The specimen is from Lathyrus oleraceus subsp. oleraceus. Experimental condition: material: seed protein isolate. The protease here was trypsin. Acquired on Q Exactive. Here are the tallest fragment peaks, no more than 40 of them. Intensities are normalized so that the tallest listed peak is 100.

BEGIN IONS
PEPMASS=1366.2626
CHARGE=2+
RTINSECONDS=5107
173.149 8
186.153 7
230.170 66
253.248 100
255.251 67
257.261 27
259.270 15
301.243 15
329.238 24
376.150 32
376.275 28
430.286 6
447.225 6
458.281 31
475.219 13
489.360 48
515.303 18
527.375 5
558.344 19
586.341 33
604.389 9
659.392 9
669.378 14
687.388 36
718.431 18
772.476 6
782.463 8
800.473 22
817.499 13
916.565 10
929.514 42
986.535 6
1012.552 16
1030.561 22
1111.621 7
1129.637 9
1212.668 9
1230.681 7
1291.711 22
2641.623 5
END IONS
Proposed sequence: [TMT6plex]-VEGATLETVTPIPYDVVNDLK[TMT6plex] - secure, 99%
Modifications: a TMT 6/10/11-plex tag on the N-terminus and a TMT 6/10/11-plex tag on K21
Precursor mass error: +0.3 ppm
Matched intensity: 71%
Bond coverage: 17 of 20
Measured neutral mass: 2730.511 Da
Order taken from the database: P11-I12, P13-D15
Marked peaks: y1 = 376.28, y2 = 489.36, y3 = 604.39, y4 = 718.43, y5 = 817.50, y6 = 916.57, y9 = 1291.71, b1 = 329.24, b2 = 458.28, b3 = 515.30, b4 = 586.34, b5 = 687.39, b6 = 800.47, b7 = 929.51, b8 = 1030.56, b9 = 1129.64, b10 = 1230.68, b5-H2O = 669.38, b6-H2O = 782.46, b8-H2O = 1012.55, b9-H2O = 1111.62, b10-H2O = 1212.67, a1 = 301.24, a2 = 430.29, a4 = 558.34, a5 = 659.39, a6 = 772.48, internal-PYD = 376.15, internal-PYDV = 475.22, cleaved tag = 230.17